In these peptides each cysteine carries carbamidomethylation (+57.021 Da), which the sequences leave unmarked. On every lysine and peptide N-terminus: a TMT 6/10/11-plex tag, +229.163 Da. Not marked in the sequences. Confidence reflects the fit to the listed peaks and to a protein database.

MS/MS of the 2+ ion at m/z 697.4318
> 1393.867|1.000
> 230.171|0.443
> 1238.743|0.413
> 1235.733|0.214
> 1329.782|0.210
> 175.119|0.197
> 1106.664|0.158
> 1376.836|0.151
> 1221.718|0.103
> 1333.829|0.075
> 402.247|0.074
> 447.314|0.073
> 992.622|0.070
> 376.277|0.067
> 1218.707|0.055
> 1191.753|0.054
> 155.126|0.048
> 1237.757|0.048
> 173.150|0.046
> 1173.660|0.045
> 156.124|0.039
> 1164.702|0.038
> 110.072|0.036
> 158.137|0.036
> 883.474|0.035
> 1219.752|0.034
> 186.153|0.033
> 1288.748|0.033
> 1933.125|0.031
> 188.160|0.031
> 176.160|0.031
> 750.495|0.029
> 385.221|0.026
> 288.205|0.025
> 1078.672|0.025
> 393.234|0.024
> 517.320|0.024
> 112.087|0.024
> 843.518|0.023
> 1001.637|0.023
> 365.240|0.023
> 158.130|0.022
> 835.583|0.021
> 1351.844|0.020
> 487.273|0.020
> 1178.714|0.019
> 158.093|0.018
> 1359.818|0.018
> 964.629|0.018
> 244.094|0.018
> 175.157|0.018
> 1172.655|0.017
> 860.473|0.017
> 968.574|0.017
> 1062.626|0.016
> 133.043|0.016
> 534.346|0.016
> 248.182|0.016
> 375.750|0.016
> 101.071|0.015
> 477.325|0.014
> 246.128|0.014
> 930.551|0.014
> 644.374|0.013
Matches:
* YKIENIR | confident, 98%
PTMs: only the fixed ones
Molecular formula: C58[13C]8H110N14[15N]2O16
Calculated mass: 1392.8495 Da
Precursor error: -0.3 ppm
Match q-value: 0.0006
From protein: Ubiquitin carboxyl-terminal hydrolase isozyme L5 (UCHL5, Q9Y5K5)
Location: 281-287
Protein's organism: Homo sapiens
Measured neutral mass: 1392.849 Da
Explained peaks: R-NH3 immonium (112.087) | y1-NH3 (158.093) | y1 (175.119) | cleaved tag (230.171) | y2 (288.205) | a1 (365.240) | y3-NH3 (385.221) | b1 (393.234) | y3 (402.247) | y5 (644.374) | b2 (750.495) | a3 (835.583) | a4 (964.629) | b4 (992.622) | y6 (1001.637) | a5 (1078.672) | b5 (1106.664) | a6 (1191.753) | b6 (1219.752) | precursor (1393.867)

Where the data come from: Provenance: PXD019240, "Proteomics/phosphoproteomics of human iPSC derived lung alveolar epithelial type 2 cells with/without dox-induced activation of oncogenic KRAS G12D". Sample from Homo sapiens. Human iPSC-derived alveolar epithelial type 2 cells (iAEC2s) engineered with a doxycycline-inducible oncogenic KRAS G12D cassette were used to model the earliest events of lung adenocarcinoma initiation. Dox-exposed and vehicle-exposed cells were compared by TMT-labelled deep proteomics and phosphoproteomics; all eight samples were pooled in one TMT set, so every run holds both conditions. Sample conditions: strain: iPSC line with NKX2-1 GFP and SFTPC tdTomato reporters; material: iPSC-derived alveolar epithelial type 2 cells; genotype: doxycycline-inducible KRAS G12D in AAVS1; extract: whole proteome; tmt mix: doxycycline vs vehicle. Cleaved with trypsin. Instrument for these spectra: Q Exactive HF-X. Peaks come from MaxQuant's processed lists, in which most multiply charged fragments are given as 1+.